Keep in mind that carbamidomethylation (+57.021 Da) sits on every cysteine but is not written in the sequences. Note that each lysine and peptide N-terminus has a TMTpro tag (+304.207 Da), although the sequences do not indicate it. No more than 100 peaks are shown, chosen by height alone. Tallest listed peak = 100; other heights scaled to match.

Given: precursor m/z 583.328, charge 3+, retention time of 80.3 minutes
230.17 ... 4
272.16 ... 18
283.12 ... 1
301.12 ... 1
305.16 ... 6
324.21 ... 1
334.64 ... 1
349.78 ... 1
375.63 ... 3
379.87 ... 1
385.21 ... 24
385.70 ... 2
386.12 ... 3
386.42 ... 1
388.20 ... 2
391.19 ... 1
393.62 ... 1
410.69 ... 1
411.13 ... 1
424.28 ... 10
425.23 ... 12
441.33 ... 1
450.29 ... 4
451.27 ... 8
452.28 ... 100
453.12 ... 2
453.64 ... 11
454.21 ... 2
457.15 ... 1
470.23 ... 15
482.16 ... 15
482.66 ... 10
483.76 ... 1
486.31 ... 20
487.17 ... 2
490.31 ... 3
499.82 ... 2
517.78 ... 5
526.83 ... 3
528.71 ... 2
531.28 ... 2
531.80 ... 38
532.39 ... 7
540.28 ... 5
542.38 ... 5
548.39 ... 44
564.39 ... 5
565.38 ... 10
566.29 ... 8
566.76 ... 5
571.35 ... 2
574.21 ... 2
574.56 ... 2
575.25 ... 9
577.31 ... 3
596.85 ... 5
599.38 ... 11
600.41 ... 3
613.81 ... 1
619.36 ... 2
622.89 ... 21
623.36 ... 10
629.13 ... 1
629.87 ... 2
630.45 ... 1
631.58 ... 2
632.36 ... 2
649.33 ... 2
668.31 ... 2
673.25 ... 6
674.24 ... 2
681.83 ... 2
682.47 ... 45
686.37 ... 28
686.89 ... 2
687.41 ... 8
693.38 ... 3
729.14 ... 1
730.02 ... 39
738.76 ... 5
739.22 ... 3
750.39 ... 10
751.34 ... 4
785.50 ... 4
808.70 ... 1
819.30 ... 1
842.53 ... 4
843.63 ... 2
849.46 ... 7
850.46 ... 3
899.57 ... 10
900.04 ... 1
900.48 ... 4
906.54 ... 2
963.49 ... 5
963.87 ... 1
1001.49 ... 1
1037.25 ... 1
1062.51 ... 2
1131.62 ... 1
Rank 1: CDIGVGGVSITLPR (very high, 99%)
Elemental formula: C69[13C]7H131N19[15N]2O23S | Cleavages seen: 10 of 13 | From protein: Cyclohexadienyl dehydratase (KY5_0958c, A0A291Q3A5) | Taxon: Streptomyces formicae | Measured neutral mass: 1746.962 Da | Residues the ladder does not order: C1-I3, P13-R14
Fragment ions: y2 at 272.16; y3 at 385.21; y4 at 486.31; y5 at 599.38; y6 at 686.37; y7 at 785.50; y8 at 842.53; y9 at 899.57; y9++ at 450.29; b3 at 693.38; b4 at 750.39; b5 at 849.46; b5++ at 425.23; b7 at 963.49; b7++ at 482.16; b8++ at 531.80; b9++ at 575.25; b11++ at 682.47; b10-H2O++ at 622.89; b12-H2O++ at 730.02; y4 iso1 at 487.17; y5 iso1 at 600.41; b4 iso1 at 751.34; y8 iso1 at 843.63; b5 iso1 at 850.46

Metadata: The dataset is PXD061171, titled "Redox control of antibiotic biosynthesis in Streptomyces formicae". The biological material was derived from Streptomyces formicae. Experimental condition: material: whole-cell biomass; medium: SFM agar; time: 5 days growth. enzyme=trypsin. The instrument was Orbitrap Eclipse, and the fragmentation method was CID. Expect fragment mass errors of up to 0.5 m/z.